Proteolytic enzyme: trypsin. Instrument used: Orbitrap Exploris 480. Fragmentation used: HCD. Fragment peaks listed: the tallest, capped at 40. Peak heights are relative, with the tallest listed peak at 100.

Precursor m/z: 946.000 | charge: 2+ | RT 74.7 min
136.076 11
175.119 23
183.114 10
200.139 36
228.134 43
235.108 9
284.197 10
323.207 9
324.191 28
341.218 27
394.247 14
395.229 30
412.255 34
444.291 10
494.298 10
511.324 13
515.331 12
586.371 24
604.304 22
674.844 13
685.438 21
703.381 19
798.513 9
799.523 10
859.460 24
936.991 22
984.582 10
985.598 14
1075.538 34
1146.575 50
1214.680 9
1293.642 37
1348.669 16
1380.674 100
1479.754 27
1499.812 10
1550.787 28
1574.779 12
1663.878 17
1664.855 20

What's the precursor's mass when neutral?
1889.985 Da = 2 × (m/z − 1.00728).

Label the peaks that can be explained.
y(1) (175.12), a(2) (200.14), b(2) (228.13), internal SF (235.11), internal VLA (284.20), b(3)-H2O (323.21), b(3)-NH3 (324.19), b(3) (341.22), b(4)-H2O (394.25), b(4)-NH3 (395.23), b(4) (412.26), b(5)-NH3 (494.30), b(5) (511.32), y(5) (604.30), y(8) (859.46), parent-H2O++ (936.99), y(10) (1075.54), y(11) (1146.58), y(12) (1293.64), y(13) (1380.67), y(14) (1479.75), y(15) (1550.79), y(16) (1663.88)

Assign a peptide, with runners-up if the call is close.
QVLAVSFAESGVVSNVER
Probability: 99%

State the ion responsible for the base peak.
m/z 1380.674 corresponds to y(13), i.e. the last 13 residues (SFAESGVVSNVER), charge 1+.

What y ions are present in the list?
y1, y5, y8, y10, y11, y12, y13, y14, y15 and y16.